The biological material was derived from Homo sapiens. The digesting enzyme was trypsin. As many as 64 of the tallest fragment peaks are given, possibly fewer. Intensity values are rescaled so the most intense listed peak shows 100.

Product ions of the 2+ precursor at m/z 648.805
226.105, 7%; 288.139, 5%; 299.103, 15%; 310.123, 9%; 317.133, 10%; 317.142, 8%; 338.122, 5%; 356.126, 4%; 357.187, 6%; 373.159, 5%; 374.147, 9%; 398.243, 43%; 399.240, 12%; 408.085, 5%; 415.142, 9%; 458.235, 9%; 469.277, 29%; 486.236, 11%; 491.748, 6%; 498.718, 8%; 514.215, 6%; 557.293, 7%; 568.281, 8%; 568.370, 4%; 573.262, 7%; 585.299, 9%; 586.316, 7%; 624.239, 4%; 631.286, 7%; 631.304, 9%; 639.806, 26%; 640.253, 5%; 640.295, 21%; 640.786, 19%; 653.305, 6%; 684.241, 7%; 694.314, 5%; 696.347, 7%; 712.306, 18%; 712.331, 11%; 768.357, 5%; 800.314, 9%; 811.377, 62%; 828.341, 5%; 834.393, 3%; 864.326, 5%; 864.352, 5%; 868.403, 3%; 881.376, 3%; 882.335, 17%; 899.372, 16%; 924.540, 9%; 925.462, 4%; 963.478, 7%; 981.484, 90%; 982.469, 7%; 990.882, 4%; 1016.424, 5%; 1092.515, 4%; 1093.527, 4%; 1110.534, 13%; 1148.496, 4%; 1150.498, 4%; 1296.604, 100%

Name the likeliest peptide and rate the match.
WEGLVY(ph)APPGK (99%)

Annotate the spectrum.
288.139,a(2)
398.243,y(4)
469.277,y(5)
486.236,b(4)
585.299,b(5)
639.806,precursor-H2O(2+)
640.295,precursor-NH3(2+)
712.306,y(6)
811.377,y(7)
828.341,b(6)
899.372,b(7)
981.484,y(9)
1092.515,y(10)-H2O
1093.527,y(10)-H2O M+1
1110.534,y(10)
1150.498,b(10)
1296.604,precursor

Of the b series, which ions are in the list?
b4, b5, b6, b7 and b10.

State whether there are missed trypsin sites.
No missed sites.

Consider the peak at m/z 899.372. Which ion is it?
m/z 899.372, ion b(7), the first 7 residues (WEGLVYA), charge 1+.